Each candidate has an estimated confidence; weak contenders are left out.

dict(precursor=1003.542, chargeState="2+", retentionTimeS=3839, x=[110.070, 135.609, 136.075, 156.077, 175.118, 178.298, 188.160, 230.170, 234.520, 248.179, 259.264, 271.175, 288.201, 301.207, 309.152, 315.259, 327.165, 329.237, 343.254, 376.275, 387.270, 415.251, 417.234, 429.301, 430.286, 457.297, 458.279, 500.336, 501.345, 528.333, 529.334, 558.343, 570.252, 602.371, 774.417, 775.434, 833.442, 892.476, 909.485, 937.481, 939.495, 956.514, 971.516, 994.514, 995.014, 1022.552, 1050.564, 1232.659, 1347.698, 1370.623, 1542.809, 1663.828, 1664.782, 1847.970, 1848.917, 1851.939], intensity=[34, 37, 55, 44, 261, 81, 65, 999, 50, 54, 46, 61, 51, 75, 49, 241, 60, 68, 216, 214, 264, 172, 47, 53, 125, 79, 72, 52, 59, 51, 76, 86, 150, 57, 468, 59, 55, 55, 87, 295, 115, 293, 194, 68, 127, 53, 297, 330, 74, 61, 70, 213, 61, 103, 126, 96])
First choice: (tmt)-ISQTN(deam)YIPTQQDVLR
How sure: 99%
Other contenders: none in contention
Molecular formula: C85[13C]4H145N22[15N]O29
Explained intensity: 65%
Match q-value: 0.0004
From protein: Guanine nucleotide-binding protein G(i) subunit alpha-3 (Gnai3, Q9DC51)
Protein positions: 162-176
Taxon: Mus musculus
Order not fixed by the main ion series: P8-D12
Matched peaks: 136.075 imm Y | 175.118 y1 | 230.170 tag ion | 271.175 y2-NH3 | 288.201 y2 | 309.152 internal PTQ-H2O | 315.259 a1 | 327.165 internal PTQ | 343.254 b1 | 387.270 y3 | 430.286 b2 | 558.343 b3 | 570.252 internal PTQQD | 774.417 b5 | 909.485 a6 | 937.481 b6 | 939.495 y8-NH3 | 956.514 y8 | 1050.564 b7 | 1232.659 y10 | 1347.698 y11 | 1663.828 y14

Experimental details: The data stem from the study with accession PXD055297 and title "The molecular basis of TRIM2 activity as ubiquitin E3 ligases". Organisms in this study: Homo sapiens and Mus musculus. Sample conditions: method: TMT isobaric labelling, high pH reversed-phase fractionation, nanoLC-MS/MS DDA; fraction: fraction 10. Proteolysis was carried out with trypsin. Note that fragmentation was by HCD.